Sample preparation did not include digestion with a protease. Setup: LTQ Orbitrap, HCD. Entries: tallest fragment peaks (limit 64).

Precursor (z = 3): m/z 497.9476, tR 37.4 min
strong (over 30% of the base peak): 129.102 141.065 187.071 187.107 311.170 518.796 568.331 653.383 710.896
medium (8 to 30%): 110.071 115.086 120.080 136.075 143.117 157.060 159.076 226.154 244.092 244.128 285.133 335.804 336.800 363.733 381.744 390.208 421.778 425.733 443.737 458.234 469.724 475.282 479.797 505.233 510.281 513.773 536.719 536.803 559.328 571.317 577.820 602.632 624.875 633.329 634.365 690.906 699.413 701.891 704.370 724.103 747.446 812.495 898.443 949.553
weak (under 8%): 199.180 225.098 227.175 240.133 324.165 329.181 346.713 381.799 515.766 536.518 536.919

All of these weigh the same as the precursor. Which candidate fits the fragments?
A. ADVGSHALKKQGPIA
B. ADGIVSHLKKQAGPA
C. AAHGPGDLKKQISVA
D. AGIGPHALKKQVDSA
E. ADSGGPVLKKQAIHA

Answer B: ADGIVSHLKKQAGPA.

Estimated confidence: confident, 99%
Annotation: y13^2+ 653.383, y11^2+ 568.331, y14^2+ 710.896, y2 187.107, y10^2+ 518.796, b2 187.071, a2 159.076, y9^2+ 475.282, y8 812.495, y7 699.413, imm H 110.071, y10-NH3^2+ 510.281, y9 949.553, b3 244.092, y3 244.128, y12^2+ 624.875, b14^2+ 701.891, y6 571.317, y11-H2O^2+ 559.328, internal VSH 324.165, internal SH 225.098